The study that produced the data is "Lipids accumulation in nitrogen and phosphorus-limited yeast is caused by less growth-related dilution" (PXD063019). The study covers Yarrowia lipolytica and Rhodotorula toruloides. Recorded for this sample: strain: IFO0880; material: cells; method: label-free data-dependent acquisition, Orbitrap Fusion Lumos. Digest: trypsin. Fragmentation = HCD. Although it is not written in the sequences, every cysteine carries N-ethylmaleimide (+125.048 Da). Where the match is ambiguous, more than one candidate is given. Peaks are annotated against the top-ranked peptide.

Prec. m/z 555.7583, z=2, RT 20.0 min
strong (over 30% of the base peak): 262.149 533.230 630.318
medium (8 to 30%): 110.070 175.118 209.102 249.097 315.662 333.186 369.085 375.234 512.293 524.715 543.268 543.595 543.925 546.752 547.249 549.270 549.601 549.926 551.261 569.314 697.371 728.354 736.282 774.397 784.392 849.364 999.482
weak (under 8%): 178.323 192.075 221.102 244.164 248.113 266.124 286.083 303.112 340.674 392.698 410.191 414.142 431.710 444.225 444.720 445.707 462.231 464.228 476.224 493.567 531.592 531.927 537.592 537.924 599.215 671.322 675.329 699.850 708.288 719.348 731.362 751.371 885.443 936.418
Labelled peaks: 175.118 is y(1) | 262.149 is y(2) | 375.234 is y(3) | 512.293 is y(4) | 569.314 is y(5) | 697.371 is y(6) | 286.083 is b(2) | 414.142 is b(3) | 599.215 is b(5) | 736.282 is b(6) | 849.364 is b(7) | 340.674 is y(6)-NH3(2+) | 708.288 is a(6) | 546.752 is precursor-H2O(2+) | 547.249 is precursor-NH3(2+) | 110.070 is immonium H
Top candidate: CGQQGHISR (99%)
Formula: C44H71N17O15S
Precursor mass error: -1.4 ppm
Bond coverage: 7 of 8
Observed mass: 1109.502 Da
Cleavage: one end was not made by the enzyme
Residues the ladder does not order: C1-G2